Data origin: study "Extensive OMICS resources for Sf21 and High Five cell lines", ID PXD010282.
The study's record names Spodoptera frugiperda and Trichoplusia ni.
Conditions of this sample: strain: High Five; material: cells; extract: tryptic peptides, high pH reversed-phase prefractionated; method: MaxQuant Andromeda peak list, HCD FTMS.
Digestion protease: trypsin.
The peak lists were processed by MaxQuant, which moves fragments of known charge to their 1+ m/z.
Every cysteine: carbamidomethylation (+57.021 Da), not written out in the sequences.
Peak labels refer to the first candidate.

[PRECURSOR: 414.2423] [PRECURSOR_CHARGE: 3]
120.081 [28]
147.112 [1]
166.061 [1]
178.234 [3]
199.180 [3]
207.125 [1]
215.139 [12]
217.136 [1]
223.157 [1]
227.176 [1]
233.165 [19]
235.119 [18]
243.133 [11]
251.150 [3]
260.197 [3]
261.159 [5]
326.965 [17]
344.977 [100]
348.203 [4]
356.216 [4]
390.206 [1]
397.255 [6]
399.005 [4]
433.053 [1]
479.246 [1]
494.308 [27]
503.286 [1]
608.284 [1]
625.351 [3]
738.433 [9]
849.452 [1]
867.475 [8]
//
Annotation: y(1) +K (147.112); y(2) +I (260.197); y(3) +H (397.255); y(4) +P (494.308); y(5) +M (625.351); y(6) +L (738.433); y(7) +E (867.475); b(2) +FL (261.159); b(4) +LE (503.286); a(2) (233.165); int. PHI (348.203); int. LLE (356.216); int. LMPH (479.246); imm. F (120.081)
ID: FLLELMPHIK - secure, 99%
Chemical formula: C60H97N13O13S | Matched intensity: 39% | Bond coverage: 8 of 9 | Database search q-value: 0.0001 | Neutral mass: 1239.705 Da | Residues the ladder does not order: F1-L2